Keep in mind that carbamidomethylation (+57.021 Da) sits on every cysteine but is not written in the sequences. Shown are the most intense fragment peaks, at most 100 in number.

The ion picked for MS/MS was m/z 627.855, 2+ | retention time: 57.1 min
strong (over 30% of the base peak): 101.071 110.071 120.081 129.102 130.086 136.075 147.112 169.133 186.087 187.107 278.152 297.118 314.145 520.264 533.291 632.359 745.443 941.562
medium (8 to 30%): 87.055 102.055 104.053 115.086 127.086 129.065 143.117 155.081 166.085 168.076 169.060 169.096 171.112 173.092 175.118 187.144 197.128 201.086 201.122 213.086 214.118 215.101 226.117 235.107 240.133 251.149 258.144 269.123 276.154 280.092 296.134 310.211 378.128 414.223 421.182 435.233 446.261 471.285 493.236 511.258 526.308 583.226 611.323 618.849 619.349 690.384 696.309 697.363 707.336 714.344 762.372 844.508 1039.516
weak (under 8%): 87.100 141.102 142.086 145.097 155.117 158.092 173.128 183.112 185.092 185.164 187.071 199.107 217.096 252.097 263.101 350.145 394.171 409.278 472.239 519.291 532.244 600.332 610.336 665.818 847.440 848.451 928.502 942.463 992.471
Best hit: QGQPVLVSGIEK [very high, 99%]
Elemental formula: C55H95N15O18; Matched intensity: 45%; Backbone bonds with an ion: 9 of 11; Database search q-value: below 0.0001; Protein: Lysine-specific demethylase (KDM3B, A0A671VC46); Taxon: Sparus aurata; Residues the ladder does not order: Q1-G2, G9-I10
Assigned peaks: 101.071: a1 | 102.055: immonium E | 129.102: y1-H2O | 130.086: y1-NH3 | 147.112: y1 | 158.092: a2 | 168.076: b2-H2O | 169.060: b2-NH3 | 186.087: b2 | 258.144: y2-H2O | 276.154: y2 | 296.134: b3-H2O | 297.118: b3-NH3 | 310.211: internal PVL | 314.145: b3 | 394.171: b4-NH3 | 409.278: internal PVLV | 446.261: y4 | 471.285: y9++ | 493.236: b5-NH3 | 526.308: y10-H2O++ | 533.291: y5 | 618.849: parent-H2O++ | 632.359: y6 | 745.443: y7 | 844.508: y8 | 848.451: b9-H2O | 941.562: y9
Likely co-fragmented peptide: DVPDHAVLEMK/2 at m/z 627.31, with 215.101: b2 | 278.152: y2 | 619.349: y5 | 690.384: y6 | 942.463: y8 | 1039.516: y9

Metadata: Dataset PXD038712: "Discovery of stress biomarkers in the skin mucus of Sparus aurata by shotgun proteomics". Species: Sparus aurata. Sample conditions: material: skin mucus; treatment: hypoxia. Digestion enzyme: trypsin. Instrument for these spectra: Q Exactive.